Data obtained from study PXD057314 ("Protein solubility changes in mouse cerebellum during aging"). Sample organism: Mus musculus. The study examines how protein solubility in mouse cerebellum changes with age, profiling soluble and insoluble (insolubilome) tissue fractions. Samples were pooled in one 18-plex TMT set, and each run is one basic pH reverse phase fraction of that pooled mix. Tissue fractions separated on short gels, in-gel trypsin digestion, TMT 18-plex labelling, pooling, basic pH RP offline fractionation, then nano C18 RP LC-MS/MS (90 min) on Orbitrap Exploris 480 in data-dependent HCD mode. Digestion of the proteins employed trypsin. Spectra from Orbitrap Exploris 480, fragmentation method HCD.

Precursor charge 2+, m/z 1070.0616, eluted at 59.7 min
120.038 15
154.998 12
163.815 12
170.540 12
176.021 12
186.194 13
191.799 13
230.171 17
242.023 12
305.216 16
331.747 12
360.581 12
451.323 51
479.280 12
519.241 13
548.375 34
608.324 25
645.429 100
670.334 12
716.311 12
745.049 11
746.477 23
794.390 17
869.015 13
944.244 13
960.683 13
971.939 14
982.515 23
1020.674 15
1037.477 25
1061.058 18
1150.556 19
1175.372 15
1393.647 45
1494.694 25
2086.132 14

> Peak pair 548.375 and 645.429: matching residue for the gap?
The residue matching the gap of 97.054 is proline (P), residue mass 97.053.

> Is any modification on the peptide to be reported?
Yes, report a TMTpro tag on the N-terminus and a TMTpro tag on K14.

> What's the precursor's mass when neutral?
2138.109 Da, which is the difference m/z − 1.00728 multiplied by 2.

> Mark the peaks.
- y3, 645.429
- y1, 451.323
- b10, 1393.647
- y2, 548.375
- b3, 608.324
- b7, 1037.477
- b11, 1494.694
- y4, 746.477
- b8, 1150.556
- parent-H2O^2, 1061.058
- b5, 794.390
- tag ion, 305.216
- b2, 479.280

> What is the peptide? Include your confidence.
[TMTpro]-SSEGEQDLQDTPPK[TMTpro] (99%)

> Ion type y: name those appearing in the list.
y1, y2, y3 and y4.

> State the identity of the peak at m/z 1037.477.
Peak m/z 1037.477 -> b7: the first 7 residues (SSEGEQD), charge 1+.

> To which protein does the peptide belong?
Ribosomal RNA processing protein 1 homolog A (Rrp1, P56183), residues 309 to 322.

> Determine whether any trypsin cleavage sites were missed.
Missed cleavages: none.